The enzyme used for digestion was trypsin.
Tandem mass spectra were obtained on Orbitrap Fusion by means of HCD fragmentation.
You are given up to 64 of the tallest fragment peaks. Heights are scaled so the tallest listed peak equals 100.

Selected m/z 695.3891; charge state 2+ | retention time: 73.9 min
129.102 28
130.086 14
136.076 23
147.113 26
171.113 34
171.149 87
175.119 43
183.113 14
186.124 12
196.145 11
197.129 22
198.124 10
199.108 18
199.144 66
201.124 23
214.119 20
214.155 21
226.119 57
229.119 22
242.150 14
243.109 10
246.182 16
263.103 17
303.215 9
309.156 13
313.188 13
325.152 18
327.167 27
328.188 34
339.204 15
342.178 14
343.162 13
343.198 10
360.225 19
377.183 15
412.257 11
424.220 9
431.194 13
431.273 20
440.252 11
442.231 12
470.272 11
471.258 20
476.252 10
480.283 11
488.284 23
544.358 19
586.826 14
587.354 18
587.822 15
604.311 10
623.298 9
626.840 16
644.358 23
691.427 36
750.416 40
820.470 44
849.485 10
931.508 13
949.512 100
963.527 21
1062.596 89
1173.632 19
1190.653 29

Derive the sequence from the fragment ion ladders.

The uncharged mass of the precursor at m/z 695.3891 (2+) is 1388.764 Da.

Series: y; read from: C-terminus; start: water plus a proton (19.018):
y1 147.113: +128.095 = K
y2 246.182: +99.069 = V
y3 360.225: +114.043 = N
y4 488.284: +128.059 = Q
y5 587.354: +99.070 = V
y6 750.416: +163.062 = Y
y7 849.485: +99.069 = V
y8 963.527: +114.042 = N
y9 1062.596: +99.069 = V
Last y ion to MH+: 327.17 = an open gap

b-ion ladder, read starting at the N-terminus, from a single proton (1.007):
b2 199.144: +198.137 = tentatively V + V
b3 328.188: +129.044 = E

So far the sequence reads {198.137}EVNVYVQNVK, with masses in place of the unread parts.

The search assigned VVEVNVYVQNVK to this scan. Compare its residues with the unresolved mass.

198.137: VV, 198.137 by calculation
Calculated mass 1388.766 Da; observed 1388.764 Da.

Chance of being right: 0.99
Annotation: y1-H2O (129.102); y1-NH3 (130.086); immonium Y (136.076); y1 (147.113); a2 (171.149); b2 (199.144); y2 (246.182); internal VNV (313.188); internal EVN-H2O (325.152); b3 (328.188); internal VQN (342.178); internal EVN (343.162); y3-NH3 (343.198); y3 (360.225); internal NVY (377.183); internal VEVN (442.231); y4-H2O (470.272); y4-NH3 (471.258); internal VNVY (476.252); y4 (488.284); y5 (587.354); y6 (750.416); y7 (849.485); y8 (963.527); y9 (1062.596); y10-H2O (1173.632)
Looks chimeric with: TPQIEEFIQKR [z=2] - y1 (175.119); b2 (199.108); y2 (303.215); b3 (327.167); y3 (431.273); b4 (440.252); y4 (544.358); y5 (691.427); y6 (820.470); y7 (949.512); y9 (1190.653)